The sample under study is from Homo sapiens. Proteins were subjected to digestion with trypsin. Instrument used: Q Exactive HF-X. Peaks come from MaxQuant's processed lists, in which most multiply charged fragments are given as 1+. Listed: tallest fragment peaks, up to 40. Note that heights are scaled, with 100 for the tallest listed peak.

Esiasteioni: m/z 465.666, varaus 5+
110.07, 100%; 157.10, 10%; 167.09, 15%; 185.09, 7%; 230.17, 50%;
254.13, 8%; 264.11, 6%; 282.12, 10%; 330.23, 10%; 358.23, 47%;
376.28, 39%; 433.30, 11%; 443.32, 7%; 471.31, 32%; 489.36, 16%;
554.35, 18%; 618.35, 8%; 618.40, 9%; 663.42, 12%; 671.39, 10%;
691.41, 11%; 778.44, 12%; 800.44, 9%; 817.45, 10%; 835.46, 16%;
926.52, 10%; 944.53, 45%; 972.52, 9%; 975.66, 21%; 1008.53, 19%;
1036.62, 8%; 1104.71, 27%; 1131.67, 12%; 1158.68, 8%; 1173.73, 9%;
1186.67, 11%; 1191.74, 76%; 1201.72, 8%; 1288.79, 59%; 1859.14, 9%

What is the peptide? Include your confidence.
(tmt)-QLM(ox)HSGHPSEK(tmt)EIK(tmt) (confident)

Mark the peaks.
110.07 [imm(H)], 157.10 [internal PS-CO], 185.09 [internal PS], 230.17 [intact tag], 264.11 [internal HSG-H2O], 282.12 [internal HSG], 330.23 [a_1], 358.23 [b_1], 376.28 [y_1], 443.32 [a_2], 471.31 [b_2], 489.36 [y_2], 554.35 [b_3-CH4SO], 618.35 [b_3], 618.40 [y_3], 671.39 [internal PSEK(tmt)], 691.41 [b_4-CH4SO], 778.44 [b_5-CH4SO], 800.44 [internal PSEK(tmt)E], 835.46 [b_6-CH4SO], 972.52 [b_7-CH4SO], 975.66 [y_4], 1104.71 [y_5], 1173.73 [y_6-H2O], 1191.74 [y_6], 1288.79 [y_7]

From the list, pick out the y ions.
y1, y2, y3, y4, y5, y6 and y7.

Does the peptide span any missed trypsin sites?
1 in total, after K11.

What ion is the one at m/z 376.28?
The peak at m/z 376.28 is the ion y_1, which here means the last residue (K), charge 1+.